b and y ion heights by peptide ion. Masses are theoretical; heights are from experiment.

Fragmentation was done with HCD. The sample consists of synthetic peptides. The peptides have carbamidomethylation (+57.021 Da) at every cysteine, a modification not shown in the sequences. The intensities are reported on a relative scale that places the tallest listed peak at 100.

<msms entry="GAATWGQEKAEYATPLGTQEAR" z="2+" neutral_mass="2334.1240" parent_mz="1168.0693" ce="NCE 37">
<mz_array>129.066 175.119 200.103 246.156 301.151 503.257 604.305 661.326 871.463 972.511 1000.485 1043.548 1206.611 1335.654 1406.691 1534.786 1663.829 1848.909</mz_array>
<intensity_array>10 26 12 27 23 11 9 25 100 27 8 35 53 46 71 31 13 11</intensity_array>
<ion>"b2" "y1" "b3" "y2" "b4" "y4" "y5" "y6" "y8" "y9" "b10" "y10" "y11" "y12" "y13" "y14" "y15" "y17"</ion>
</msms>

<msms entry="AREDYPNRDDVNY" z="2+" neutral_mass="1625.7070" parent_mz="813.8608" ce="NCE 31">
<mz_array>228.146 296.124 357.188 472.215 501.741 559.255 616.768 635.278 666.302 723.324 732.331 992.443 1155.506 1270.533 1399.576</mz_array>
<intensity_array>4 7 6 100 6 30 77 19 7 13 78 18 59 5 5</intensity_array>
<ion>"b2" "y2" "b3" "b4" "b8 2+" "b9 2+" "b10 2+" "b5" "b11 2+" "b12 2+" "b6" "y8" "y9" "y10" "y11"</ion>
</msms>

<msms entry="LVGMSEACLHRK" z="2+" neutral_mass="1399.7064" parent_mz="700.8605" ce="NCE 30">
<mz_array>147.113 213.160 270.181 303.214 440.273 500.753 553.357 566.273 594.784 627.808 644.318 713.388 784.425 913.467 1000.499 1131.540 1188.561</mz_array>
<intensity_array>15 26 32 14 16 8 5 17 85 5 44 18 21 17 58 7 100</intensity_array>
<ion>"y1" "b2" "b3" "y2" "y3" "y8 2+" "y4" "y9 2+" "y10 2+" "b11 2+" "y11 2+" "y5" "y6" "y7" "y8" "y9" "y10"</ion>
</msms>

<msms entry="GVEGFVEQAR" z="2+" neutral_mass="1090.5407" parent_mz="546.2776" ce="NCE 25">
<mz_array>157.097 175.119 246.156 286.140 301.666 343.161 374.215 375.201 468.233 490.230 503.257 517.767 589.298 602.326 718.341 749.394 806.416 917.436 935.458</mz_array>
<intensity_array>70 7 12 17 4 9 26 5 23 14 83 3 6 84 1 32 100 10 65</intensity_array>
<ion>"b2" "y1" "y2" "b3" "y5 2+" "b4" "y3" "y6 2+" "y8 2+" "b5" "y4" "y9 2+" "b6" "y5" "b7" "y6" "y7" "b9" "y8"</ion>
</msms>

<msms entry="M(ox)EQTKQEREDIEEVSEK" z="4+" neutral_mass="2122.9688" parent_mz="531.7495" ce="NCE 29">
<mz_array>147.113 231.632 276.155 277.085 363.187 405.144 431.191 462.256 511.900 573.951 591.298 616.638 617.302 646.283 659.652 681.823 702.825 720.341 745.852 767.346 831.867 833.425</mz_array>
<intensity_array>36 8 11 5 95 6 35 76 14 14 100 5 6 92 31 18 77 36 26 48 43 6</intensity_array>
<ion>"y1" "y4 2+" "y2" "b2" "y3" "b3" "b10 3+" "y4" "b12 3+" "y14 3+" "y5" "y15 3+" "y10 2+" "b10 2+" "y16 3+" "y11 2+" "b11 2+" "y6" "y12 2+" "b12 2+" "b13 2+" "y7"</ion>
</msms>

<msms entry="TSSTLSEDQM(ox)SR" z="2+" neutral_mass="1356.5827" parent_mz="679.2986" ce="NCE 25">
<mz_array>175.119 189.087 262.151 276.119 377.167 409.186 434.677 490.251 491.219 537.245 541.743 577.283 585.259 628.775 652.272 706.325 781.315 821.352 868.346 981.431 1082.478 1169.510</mz_array>
<intensity_array>2 16 5 3 8 6 1 13 7 9 4 2 18 4 24 1 26 2 100 24 10 12</intensity_array>
<ion>"y1" "b2" "y2" "b3" "b4" "y3" "y7 2+" "b5" "y8 2+" "y4" "y9 2+" "b6" "y10 2+" "y11 2+" "y5" "b7" "y6" "b8" "y7" "y8" "y9" "y10"</ion>
</msms>

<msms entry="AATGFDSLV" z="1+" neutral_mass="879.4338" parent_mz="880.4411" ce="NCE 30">
<mz_array>143.081 231.170 244.129 301.151 448.219 563.246 650.278 738.367 763.362</mz_array>
<intensity_array>37 27 81 73 100 92 98 34 58</intensity_array>
<ion>"b2" "y2" "b3" "b4" "b5" "b6" "b7" "y7" "b8"</ion>
</msms>

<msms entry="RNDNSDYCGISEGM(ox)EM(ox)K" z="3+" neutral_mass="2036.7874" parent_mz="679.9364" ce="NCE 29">
<mz_array>147.113 294.148 351.644 386.178 422.165 423.191 433.175 478.707 500.221 541.701 570.226 587.253 627.248 641.759 702.280 756.290 843.322 865.344 956.406 1013.428 1025.374 1082.396 1173.458 1195.480</mz_array>
<intensity_array>3 8 5 6 9 5 8 2 2 10 3 10 35 6 92 22 100 50 10 31 21 95 6 15</intensity_array>
<ion>"y1" "y2" "b6 2+" "b3" "y7 2+" "y3" "b7 2+" "y8 2+" "b4" "b9 2+" "y4" "b5" "y5" "b11 2+" "b6" "y6" "y7" "b7" "y8" "y9" "b8" "b9" "y10" "b10"</ion>
</msms>